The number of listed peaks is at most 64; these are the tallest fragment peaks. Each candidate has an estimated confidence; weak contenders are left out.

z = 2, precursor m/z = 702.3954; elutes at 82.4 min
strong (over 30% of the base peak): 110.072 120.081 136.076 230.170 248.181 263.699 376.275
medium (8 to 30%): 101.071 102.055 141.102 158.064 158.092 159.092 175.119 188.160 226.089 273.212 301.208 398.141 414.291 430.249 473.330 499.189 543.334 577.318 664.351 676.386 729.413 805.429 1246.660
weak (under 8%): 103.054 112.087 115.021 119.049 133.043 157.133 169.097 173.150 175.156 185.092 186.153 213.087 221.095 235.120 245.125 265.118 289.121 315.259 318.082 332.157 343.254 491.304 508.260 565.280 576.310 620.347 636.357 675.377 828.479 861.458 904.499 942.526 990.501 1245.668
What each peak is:
ion	m/z
imm(E)	102.055
imm(R-17)	112.087
y1-17	158.092
imm(W)	159.092
y1	175.119
tag ion	230.170
y2-17	245.125
a1	273.212
b1	301.208
y3-17	332.157
b2	414.291
b3	543.334
y6	576.310
y7	675.377
b4	729.413
b5	828.479
y8	861.458
b7	942.526
y9	990.501
Candidate: [+229.1629]-ALEWVGGISSR
Conf.: near certain, 99%
Mods: a TMT 6/10/11-plex tag on the N-terminus; Elemental formula: C60[13C]4H103N16[15N]O18; Monoisotopic mass: 1402.7772 Da; Share of listed intensity explained: 29%; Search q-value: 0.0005; From protein: Ig heavy chain variable region (A0A6B9SBD0); Residues: 44-54; Residues whose order the peaks leave open: I8-S10

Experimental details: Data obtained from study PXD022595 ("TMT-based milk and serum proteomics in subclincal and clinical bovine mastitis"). The biological source of the sample is Bos taurus. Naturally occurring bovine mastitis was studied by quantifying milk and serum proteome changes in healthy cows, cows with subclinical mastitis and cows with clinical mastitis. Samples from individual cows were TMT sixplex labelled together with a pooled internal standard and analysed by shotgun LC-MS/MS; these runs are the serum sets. Proteolysis: trypsin. The spectra were recorded on Q Exactive.